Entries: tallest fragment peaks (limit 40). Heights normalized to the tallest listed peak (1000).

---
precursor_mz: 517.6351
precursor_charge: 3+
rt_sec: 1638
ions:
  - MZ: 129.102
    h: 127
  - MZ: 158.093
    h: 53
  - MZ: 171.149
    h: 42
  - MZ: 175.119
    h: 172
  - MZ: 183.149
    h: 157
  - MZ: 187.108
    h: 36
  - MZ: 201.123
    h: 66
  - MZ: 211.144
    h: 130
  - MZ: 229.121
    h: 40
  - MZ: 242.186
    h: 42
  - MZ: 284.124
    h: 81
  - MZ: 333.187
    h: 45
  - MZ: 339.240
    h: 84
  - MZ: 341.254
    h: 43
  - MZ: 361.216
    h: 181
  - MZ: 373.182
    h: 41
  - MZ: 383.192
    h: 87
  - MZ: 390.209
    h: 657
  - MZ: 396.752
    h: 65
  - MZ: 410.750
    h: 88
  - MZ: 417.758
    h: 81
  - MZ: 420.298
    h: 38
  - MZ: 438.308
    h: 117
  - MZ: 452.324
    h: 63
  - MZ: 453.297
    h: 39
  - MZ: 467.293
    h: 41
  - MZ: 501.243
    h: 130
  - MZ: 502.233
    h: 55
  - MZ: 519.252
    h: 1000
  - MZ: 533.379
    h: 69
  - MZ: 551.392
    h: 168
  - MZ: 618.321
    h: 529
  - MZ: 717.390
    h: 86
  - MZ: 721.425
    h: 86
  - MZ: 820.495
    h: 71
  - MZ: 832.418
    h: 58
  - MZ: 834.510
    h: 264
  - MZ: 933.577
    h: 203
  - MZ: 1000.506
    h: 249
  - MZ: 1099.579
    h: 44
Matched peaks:
- y1 +R, 175.119
- y3 +SA, 333.187
- y4 +G, 390.209
- y5 +E, 519.252
- y6 +V, 618.321
- y7 +V, 717.390
- y8 +D, 832.418
- y10 +PA, 1000.506
- y11 +V, 1099.579
- b2 +LP, 211.144
- b4 +LK, 452.324
- b5 +V, 551.392
- b8 +PAD, 834.510
- b8 2+, 417.758
- b9 +V, 933.577
- b9 2+, 467.293
- y1-NH3, 158.093
- y4-NH3, 373.182
- y5-H2O, 501.243
- b5-H2O, 533.379
- a2, 183.149
- internal-LK, 242.186
- internal-PAD, 284.124
- internal-PLK, 339.240
- internal-LKV, 341.254
- internal-VPAD, 383.192
- internal-PLKV, 438.308
Top hit: LPLKVPADVVEGSAR
Assignment confidence: 99%
Mods: none | Calculated monoisotopic mass: 1549.8828 Da | Precursor error: +0.4 ppm | Matched intensity: 83% | Cleavages seen: 10 of 14 | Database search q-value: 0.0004 | Observed mass: 1549.883 Da

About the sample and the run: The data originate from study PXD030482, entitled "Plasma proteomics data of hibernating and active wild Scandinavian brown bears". Derived from Ursus arctos arctos. Sample conditions: material: blood plasma (EDTA); extract: 50K MWCO filter permeate. Proteolysis was carried out with trypsin. The mass spectrometer used was Q Exactive HF, with HCD as the fragmentation method.